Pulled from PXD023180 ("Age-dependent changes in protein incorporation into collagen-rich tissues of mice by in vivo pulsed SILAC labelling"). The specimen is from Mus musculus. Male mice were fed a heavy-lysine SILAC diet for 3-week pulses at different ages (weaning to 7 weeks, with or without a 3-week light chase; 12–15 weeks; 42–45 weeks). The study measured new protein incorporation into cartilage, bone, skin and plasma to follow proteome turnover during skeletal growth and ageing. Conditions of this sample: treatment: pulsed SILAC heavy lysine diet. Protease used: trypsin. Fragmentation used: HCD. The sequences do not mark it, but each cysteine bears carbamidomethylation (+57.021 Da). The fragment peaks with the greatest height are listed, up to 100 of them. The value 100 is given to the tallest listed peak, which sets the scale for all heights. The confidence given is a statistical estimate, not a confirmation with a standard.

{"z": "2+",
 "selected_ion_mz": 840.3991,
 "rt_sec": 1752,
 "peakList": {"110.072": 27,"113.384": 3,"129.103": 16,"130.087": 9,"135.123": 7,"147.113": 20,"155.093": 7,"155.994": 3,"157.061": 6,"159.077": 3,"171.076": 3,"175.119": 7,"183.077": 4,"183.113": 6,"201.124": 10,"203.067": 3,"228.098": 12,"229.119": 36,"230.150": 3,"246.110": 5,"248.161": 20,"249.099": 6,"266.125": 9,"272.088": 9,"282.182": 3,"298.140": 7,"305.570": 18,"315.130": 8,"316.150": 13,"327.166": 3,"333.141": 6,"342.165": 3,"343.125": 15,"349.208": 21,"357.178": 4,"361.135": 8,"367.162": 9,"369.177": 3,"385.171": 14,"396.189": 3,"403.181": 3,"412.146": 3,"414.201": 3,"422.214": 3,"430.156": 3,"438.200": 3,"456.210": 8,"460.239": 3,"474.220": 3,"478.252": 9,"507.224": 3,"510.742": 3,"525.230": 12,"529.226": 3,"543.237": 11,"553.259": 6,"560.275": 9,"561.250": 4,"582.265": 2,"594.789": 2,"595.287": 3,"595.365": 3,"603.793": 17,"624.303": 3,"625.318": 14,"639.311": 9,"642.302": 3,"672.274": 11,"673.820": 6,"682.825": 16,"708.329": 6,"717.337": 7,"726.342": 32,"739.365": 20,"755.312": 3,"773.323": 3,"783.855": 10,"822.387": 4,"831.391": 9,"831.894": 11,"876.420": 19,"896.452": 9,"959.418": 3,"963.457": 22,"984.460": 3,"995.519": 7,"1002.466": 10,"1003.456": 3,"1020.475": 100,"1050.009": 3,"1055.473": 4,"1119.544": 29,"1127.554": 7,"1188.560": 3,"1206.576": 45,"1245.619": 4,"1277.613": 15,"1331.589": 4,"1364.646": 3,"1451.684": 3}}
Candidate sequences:
  LDSSASVGSHNFETTK 0.99
Mods: none
Cleavages seen: 15 of 15
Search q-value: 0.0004
Protein's organism: Mus musculus
Peptide ends: one end was not made by the enzyme
Interpreted peaks: 147.11 y1 | 248.16 y2 | 349.21 y3 | 478.25 y4 | 625.32 y5 | 739.37 y6 | 876.42 y7 | 963.46 y8 | 1020.48 y9 | 510.74 y9++ | 1119.54 y10 | 560.28 y10++ | 1206.58 y11 | 603.79 y11++ | 1277.61 y12 | 639.31 y12++ | 1364.65 y13 | 682.83 y13++ | 1451.68 y14 | 726.34 y14++ | 783.86 y15++ | 229.12 b2 | 316.15 b3 | 403.18 b4 | 474.22 b5 | 561.25 b6 | 717.34 b8 | 1055.47 b11 | 1331.59 b13 | 129.10 y1-H2O | 130.09 y1-NH3 | 230.15 y2-H2O | 460.24 y4-H2O | 1002.47 y9-H2O | 1003.46 y9-NH3 | 1188.56 y11-H2O | 594.79 y11-H2O++ | 673.82 y13-H2O++ | 298.14 b3-H2O | 385.17 b4-H2O | 456.21 b5-H2O | 543.24 b6-H2O | 201.12 a2 | 831.39 parent-H2O++ | 159.08 SA internal | 203.07 DS internal | 228.10 SSA-H2O internal | 246.11 SSA internal | 333.14 SSAS internal | 361.14 DSSA internal | 110.07 imm. H | 595.29 y11-H2O++ isotope | 831.89 parent-H2O++ isotope